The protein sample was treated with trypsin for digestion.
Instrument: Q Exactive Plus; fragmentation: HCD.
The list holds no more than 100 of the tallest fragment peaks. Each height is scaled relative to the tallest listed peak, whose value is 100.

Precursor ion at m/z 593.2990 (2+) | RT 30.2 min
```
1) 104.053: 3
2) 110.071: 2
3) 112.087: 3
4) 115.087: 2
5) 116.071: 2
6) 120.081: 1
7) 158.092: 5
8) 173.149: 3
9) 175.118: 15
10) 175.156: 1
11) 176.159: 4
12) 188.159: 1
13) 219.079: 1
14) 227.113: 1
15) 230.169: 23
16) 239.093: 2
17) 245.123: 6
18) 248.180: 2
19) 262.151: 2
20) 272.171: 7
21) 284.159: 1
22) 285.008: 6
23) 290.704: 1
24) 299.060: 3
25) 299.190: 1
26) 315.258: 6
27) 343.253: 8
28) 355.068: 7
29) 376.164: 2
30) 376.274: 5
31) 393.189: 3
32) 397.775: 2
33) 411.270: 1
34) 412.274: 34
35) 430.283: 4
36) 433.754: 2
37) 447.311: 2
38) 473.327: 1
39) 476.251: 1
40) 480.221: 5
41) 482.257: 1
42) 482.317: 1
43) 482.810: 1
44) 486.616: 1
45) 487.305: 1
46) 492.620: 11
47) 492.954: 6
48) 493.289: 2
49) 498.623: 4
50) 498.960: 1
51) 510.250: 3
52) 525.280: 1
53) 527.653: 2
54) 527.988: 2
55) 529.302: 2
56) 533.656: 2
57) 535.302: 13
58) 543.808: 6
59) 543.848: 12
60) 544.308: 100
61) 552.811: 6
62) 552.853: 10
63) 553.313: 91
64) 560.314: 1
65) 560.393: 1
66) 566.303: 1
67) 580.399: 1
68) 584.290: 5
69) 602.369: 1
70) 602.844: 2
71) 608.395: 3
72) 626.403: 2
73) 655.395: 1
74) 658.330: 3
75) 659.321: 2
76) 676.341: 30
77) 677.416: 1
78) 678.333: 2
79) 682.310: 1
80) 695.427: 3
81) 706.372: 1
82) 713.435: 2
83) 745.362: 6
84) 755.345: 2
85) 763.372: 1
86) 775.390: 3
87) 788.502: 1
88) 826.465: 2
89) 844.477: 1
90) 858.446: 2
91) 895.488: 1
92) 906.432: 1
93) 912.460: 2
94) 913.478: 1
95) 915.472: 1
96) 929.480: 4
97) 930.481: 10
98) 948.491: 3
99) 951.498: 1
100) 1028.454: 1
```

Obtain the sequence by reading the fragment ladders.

The precursor at m/z 593.2990, charge 2+, has a neutral mass of 1184.583 Da.

y series | from C-terminus | start H2O + H+ (19.018):
y1 175.118: +156.100 = R
y2 262.151: +87.033 = S
y3 393.189: +131.038 = M
y4 480.221: +87.032 = S
y6 676.341: +196.120 = a gap that could be P + V
MH+ minus the last y ion: 509.25 = a gap, not read here

With a proton (1.007) as the starting point, the b ladder from the N-terminus reads:
b1 343.253: +342.246 = L/I with the terminal +229.16
b2 510.250: +166.997 = S(+79.97)
b4 706.372: +196.122 = a gap that could be P + V

The steps fix (+229.16)-LS(+79.97)<gap 196.122>SMSR, where a mass stands for residues that they leave open. Mass does not tell L from I, so L stands for either.

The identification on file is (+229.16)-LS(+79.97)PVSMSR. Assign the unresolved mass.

196.122: PV, 196.121 by calculation
Calculated mass 1184.583 Da; observed 1184.583 Da.

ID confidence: very high, 99%
Explained peaks: 175.118 [y1], 262.151 [y2], 393.189 [y3], 480.221 [y4], 676.341 [y6], 343.253 [b1], 510.250 [b2], 706.372 [b4], 158.092 [y1-NH3], 245.123 [y2-NH3], 376.164 [y3-NH3], 658.330 [y6-H2O], 659.321 [y6-NH3], 745.362 [y7-H3PO4], 412.274 [b2-H3PO4], 608.395 [b4-H3PO4], 695.427 [b5-H3PO4], 775.390 [b5-H2O], 826.465 [b6-H3PO4], 906.432 [b6-H2O], 315.258 [a1], 482.257 [a2], 544.308 [parent-H3PO4^2+], 584.290 [parent-H2O^2+], 219.079 [int. SM], 284.159 [int. PVS], 104.053 [M immonium], 112.087 [R-NH3 immonium], 230.169 [whole tag]